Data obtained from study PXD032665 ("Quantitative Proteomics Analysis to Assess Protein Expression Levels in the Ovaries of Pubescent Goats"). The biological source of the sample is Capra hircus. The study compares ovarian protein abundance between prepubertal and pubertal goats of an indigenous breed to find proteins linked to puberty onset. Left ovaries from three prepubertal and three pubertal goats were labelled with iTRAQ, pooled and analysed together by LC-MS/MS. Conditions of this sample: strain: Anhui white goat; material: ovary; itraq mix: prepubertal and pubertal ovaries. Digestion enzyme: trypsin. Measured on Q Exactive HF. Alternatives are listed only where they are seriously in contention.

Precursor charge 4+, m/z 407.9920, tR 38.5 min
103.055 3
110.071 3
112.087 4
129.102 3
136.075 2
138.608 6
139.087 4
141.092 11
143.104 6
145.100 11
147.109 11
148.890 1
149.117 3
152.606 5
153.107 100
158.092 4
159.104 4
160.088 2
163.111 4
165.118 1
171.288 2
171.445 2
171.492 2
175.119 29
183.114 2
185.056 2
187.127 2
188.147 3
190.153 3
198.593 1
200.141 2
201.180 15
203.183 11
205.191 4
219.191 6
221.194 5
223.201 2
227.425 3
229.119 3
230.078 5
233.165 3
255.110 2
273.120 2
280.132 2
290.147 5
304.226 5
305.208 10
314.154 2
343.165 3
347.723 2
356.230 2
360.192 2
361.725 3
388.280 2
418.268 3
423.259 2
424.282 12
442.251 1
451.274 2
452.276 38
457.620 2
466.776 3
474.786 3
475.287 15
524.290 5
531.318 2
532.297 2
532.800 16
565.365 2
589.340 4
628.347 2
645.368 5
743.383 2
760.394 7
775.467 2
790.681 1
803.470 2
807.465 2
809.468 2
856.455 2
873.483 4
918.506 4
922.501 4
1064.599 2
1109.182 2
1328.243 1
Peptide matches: {"[iTRAQ8plex]-FIDNLK[iTRAQ8plex]DR": "99%"}
Precursor neutral mass: 1627.939 Da
What each peak is: 112.087 = immonium R-NH3 | 158.092 = y1-NH3 | 175.119 = y1 | 273.120 = y2-NH3 | 290.147 = y2 | 361.725 = y3^2+ | 418.268 = y4^2+ | 424.282 = a1 | 452.276 = b1 | 466.776 = y5-NH3^2+ | 475.287 = y5^2+ | 524.290 = y6-NH3^2+ | 532.800 = y6^2+ | 565.365 = b2 | 589.340 = y7^2+ | 1064.599 = y6